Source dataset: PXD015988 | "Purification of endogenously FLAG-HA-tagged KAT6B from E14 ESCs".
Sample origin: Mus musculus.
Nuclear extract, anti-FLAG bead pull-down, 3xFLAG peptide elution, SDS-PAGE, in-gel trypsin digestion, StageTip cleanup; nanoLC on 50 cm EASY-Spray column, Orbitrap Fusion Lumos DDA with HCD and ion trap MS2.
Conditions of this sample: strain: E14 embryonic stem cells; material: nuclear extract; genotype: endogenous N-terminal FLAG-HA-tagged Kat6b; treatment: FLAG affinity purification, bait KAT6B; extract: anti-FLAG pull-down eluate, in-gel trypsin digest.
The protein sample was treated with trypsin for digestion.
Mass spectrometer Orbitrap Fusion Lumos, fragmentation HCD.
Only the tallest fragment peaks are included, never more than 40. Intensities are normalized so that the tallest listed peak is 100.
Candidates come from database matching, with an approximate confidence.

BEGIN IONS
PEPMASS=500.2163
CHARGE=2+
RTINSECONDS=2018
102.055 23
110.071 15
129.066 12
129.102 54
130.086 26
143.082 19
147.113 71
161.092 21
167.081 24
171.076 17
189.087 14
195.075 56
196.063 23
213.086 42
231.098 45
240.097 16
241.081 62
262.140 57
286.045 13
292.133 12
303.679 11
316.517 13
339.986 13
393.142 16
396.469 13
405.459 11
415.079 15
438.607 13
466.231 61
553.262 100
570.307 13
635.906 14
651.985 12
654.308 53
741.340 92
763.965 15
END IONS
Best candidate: EESTSGFDK
Confidence in the match: secure, 99%
Competing matches: none
Elemental formula: C41H62N10O19; Precursor error: -1.2 ppm; Intensity explained: 64%; Bond coverage: 6 of 8; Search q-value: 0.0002; Species: Mus musculus; Order taken from the database: G6-F7
Fragment matches:
* 102.06 = a1
* 129.10 = y1-18
* 130.09 = y1-17
* 147.11 = y1
* 161.09 = int ST-28
* 171.08 = int ST-18
* 189.09 = int ST
* 231.10 = a2
* 241.08 = b2-18
* 262.14 = y2
* 466.23 = y4
* 553.26 = y5
* 654.31 = y6
* 741.34 = y7